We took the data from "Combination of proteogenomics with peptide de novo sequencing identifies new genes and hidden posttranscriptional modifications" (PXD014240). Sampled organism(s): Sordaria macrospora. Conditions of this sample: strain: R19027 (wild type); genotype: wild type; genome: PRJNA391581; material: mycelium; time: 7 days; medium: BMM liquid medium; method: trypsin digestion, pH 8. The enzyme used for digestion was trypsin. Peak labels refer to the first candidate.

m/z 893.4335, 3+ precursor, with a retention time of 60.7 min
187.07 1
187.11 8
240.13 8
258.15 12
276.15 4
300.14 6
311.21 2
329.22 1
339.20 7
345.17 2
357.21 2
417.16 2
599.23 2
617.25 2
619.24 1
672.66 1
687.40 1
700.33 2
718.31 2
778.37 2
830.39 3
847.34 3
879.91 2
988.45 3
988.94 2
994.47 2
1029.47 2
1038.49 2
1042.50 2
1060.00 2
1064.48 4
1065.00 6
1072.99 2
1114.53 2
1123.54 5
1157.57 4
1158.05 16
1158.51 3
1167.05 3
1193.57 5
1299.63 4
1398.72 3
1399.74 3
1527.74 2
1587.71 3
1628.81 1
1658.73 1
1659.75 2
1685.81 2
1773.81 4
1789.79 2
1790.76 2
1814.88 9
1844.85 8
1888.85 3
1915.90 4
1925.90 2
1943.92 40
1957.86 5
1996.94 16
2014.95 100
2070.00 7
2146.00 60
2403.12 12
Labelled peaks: 276.15 (y3 +VSA), 258.15 (b3 +GLS), 357.21 (b4 +V), 700.33 (b8), 1299.63 (b13), 1398.72 (b14 +V), 1527.74 (b15 +E), 1628.81 (b16 +T), 1685.81 (b17 +G), 1814.88 (b18 +E), 1943.92 (b19 +E), 2014.95 (b20 +A), 2146.00 (b21 +M), 2403.12 (b24 +VSA), 1038.49 (y20-H2O 2+), 240.13 (b3-H2O), 339.20 (b4-H2O), 1925.90 (b19-H2O), 1996.94 (b20-H2O), 1064.48 (b21-H2O 2+), 1065.00 (b21-NH3 2+), 1114.53 (b22-NH3 2+), 1158.05 (b23-NH3 2+), 1193.57 (b24-NH3 2+), 329.22 (a4), 187.07 (internal GE), 187.11 (internal SV), 345.17 (internal SAVS), 417.16 (internal ETGE)
Suggested sequence: GLSVGGNDEKKDVVETGEEAMVSAVSA (confident)
Modified residues: none
Formula: C110H184N30O45S
Intensity explained: 77%
Cleavages seen: 13 of 26
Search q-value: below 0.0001
Source protein: CRAL-TRIO domain-containing protein (SMACR_03012, A0A8S8ZM19)
Order taken from the database: G1-S3, G5-D8, E9-V13, V22-A24, V25-A27